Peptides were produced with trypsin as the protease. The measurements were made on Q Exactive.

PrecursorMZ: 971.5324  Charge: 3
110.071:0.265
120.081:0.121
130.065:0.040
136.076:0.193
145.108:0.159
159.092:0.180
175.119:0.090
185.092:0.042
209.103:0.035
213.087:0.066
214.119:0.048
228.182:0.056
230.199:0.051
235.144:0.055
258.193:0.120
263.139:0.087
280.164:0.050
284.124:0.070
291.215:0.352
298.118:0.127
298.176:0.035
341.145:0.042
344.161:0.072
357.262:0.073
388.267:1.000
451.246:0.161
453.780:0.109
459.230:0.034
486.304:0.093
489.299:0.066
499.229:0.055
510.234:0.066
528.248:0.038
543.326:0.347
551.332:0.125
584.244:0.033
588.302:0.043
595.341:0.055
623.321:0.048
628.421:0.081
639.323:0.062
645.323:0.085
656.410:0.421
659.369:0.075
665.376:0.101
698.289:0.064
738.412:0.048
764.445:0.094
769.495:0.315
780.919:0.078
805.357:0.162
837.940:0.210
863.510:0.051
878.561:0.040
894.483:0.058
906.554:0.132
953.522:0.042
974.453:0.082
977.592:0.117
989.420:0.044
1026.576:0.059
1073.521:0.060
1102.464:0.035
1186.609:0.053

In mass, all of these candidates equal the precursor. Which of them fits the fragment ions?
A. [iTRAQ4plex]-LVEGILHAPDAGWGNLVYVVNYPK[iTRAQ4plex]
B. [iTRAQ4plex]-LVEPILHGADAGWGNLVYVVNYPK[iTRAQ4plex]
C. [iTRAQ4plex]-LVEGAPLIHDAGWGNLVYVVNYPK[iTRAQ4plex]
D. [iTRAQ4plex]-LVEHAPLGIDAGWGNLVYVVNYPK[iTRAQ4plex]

A. Number of matched b and y ions: 22 for A, 15 for B, 16 for C and 15 for D.

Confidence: 0.99
Interpreted peaks: y2 (388.267), b5 (656.410), y1 (291.215), b4 (543.326), b6 (769.495), immonium H (110.071), b15²⁺ (837.940), immonium Y (136.076), immonium W (159.092), intact tag (145.108), b7 (906.554), y3 (551.332), b1 (258.193), b8 (977.592), b7²⁺ (453.780), y4 (665.376), y5 (764.445), b3 (486.304), int. VY (263.139), b14²⁺ (780.919), b12²⁺ (659.369), b2 (357.262), int. APD (284.124), b8²⁺ (489.299), int. PD (213.087), y7 (1026.576), b16²⁺ (894.483), b10²⁺ (595.341), int. VY-CO (235.144), a1 (230.199), y6 (863.510), int. VN (214.119), int. PDAG (341.145), int. PD-CO (185.092), a7 (878.561), int. HA (209.103), int. PDAGWG (584.244)